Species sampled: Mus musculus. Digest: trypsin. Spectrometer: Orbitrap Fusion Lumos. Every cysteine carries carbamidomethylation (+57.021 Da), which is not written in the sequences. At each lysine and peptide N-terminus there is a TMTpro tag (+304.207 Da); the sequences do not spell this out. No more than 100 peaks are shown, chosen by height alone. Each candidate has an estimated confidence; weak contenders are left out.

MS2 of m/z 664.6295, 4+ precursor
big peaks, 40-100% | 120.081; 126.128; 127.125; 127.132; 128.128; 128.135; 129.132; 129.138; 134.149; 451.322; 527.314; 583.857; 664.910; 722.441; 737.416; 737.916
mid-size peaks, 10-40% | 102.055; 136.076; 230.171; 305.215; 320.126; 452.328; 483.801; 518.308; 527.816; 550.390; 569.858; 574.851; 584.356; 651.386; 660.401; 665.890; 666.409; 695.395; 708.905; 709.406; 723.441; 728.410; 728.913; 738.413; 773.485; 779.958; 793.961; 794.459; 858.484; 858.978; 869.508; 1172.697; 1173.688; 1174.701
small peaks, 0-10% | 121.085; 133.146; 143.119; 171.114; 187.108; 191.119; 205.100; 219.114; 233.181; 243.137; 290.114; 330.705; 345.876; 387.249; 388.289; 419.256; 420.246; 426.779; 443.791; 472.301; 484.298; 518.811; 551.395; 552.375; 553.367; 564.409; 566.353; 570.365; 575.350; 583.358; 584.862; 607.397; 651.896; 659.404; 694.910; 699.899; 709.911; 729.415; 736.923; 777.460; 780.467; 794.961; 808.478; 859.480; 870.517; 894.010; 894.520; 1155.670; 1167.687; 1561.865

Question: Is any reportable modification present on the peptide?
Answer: None.

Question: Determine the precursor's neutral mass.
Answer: Taking the proton mass 1.00728 off the m/z and then multiplying by 4 gives 2654.489 Da.

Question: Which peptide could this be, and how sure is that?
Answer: DKNSIYSGLEAFGDVK [99%]

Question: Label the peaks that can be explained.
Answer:
451.322	y1
126.128	reporter
120.081	Imm-F
129.138	reporter
737.416	b8²⁺
127.132	reporter
134.149	reporter
127.125	reporter
128.128	reporter
128.135	reporter
129.132	reporter
583.857	b5²⁺
737.916	b8²⁺ 13C
722.441	y4
527.314	b4²⁺
550.390	y2
584.356	b5²⁺ 13C
728.410	b8-H2O²⁺
858.978	b10²⁺ 13C
708.905	b7²⁺
794.459	b9²⁺ 13C
858.484	b10²⁺
527.816	b4²⁺ 13C
136.076	Imm-Y
728.913	b8-H2O²⁺ 13C
738.413	b8²⁺ 13C2
793.961	b9²⁺
483.801	b3²⁺
723.441	y4 13C
518.308	b4-H2O²⁺
102.055	Imm-E
305.215	whole tag
709.406	b7²⁺ 13C
574.851	b5-H2O²⁺
452.328	y1 13C
869.508	y5
320.126	internal-FGD
420.246	b1
584.862	b5²⁺ 13C2
699.899	b7-H2O²⁺
171.114	internal-GL
191.119	internal-AF-CO
575.350	b5-H2O²⁺ 13C
143.119	internal-GL-CO
121.085	Imm-F 13C
859.480	b10²⁺ 13C2
205.100	internal-FG
729.415	b8-H2O²⁺ 13C2
551.395	y2 13C
484.298	b3²⁺ 13C
219.114	internal-AF
794.961	b9²⁺ 13C2
133.146	reporter
709.911	b7²⁺ 13C2
518.811	b4-H2O²⁺ 13C
243.137	internal-LE
870.517	y5 13C
426.779	b2²⁺
Likely co-fragmented peptide: NLQLLGATAIEDK [z=3] - y2 566.353, b3 660.401, y3 695.395, b4 773.485, y4 808.478